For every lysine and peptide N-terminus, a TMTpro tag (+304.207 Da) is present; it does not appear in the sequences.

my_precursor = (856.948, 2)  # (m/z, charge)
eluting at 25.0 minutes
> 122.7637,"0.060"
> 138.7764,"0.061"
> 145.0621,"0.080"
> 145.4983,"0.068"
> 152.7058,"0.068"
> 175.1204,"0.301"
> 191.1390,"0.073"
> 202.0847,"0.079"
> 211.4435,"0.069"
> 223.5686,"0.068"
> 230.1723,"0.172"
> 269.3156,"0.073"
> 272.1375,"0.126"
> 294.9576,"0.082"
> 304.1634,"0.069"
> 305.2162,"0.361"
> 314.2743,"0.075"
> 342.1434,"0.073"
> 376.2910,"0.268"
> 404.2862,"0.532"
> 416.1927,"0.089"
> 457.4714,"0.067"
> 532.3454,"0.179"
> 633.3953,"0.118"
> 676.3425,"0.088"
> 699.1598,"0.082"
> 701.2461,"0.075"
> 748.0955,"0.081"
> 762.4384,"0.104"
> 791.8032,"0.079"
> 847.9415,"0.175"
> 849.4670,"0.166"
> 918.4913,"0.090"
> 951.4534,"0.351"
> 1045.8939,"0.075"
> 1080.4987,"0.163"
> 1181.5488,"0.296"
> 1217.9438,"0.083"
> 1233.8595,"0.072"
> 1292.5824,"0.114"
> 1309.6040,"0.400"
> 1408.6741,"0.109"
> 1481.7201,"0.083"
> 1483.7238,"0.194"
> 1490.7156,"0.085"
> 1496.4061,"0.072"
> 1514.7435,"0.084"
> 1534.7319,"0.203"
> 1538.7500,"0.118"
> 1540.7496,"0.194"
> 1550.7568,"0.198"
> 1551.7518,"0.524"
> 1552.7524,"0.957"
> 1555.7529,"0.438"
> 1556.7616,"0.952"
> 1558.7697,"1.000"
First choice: VQTESSTGSVGSNR
Probability: 99%
Other candidates: n/a
Modified residues: only the fixed ones; Elemental formula: C62[13C]7H118N20[15N]2O28; Theoretical neutral mass: 1711.8661 Da; Intensity explained: 36%; Bond coverage: 7 of 13; Protein match: Protein pelota homolog (Pelo, Q80X73)
Peak assignments: 404.2862 -> b1 | 1309.6040 -> y13 | 305.2162 -> intact tag | 951.4534 -> y10 | 175.1204 -> y1 | 1181.5488 -> y12 | 376.2910 -> a1 | 532.3454 -> b2 | 847.9415 -> prec-H2O 2+ | 849.4670 -> b5 | 1080.4987 -> y11 | 272.1375 -> y2-NH3 | 633.3953 -> b3 | 1292.5824 -> y13-NH3 | 762.4384 -> b4 | 918.4913 -> b6-H2O | 416.1927 -> y4-NH3 | 676.3425 -> y7

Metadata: The sample was sourced from Mus musculus. Tissue fractions separated on short gels, in-gel trypsin digestion, TMT 18-plex labelling, pooling, basic pH RP offline fractionation, then nano C18 RP LC-MS/MS (90 min) on Orbitrap Exploris 480 in data-dependent HCD mode. Recorded for this sample: run type: fraction series; material: cerebellum; fraction: 42. The proteins had been digested by trypsin. The instrument in this experiment was Orbitrap Exploris 480; ions were fragmented by HCD.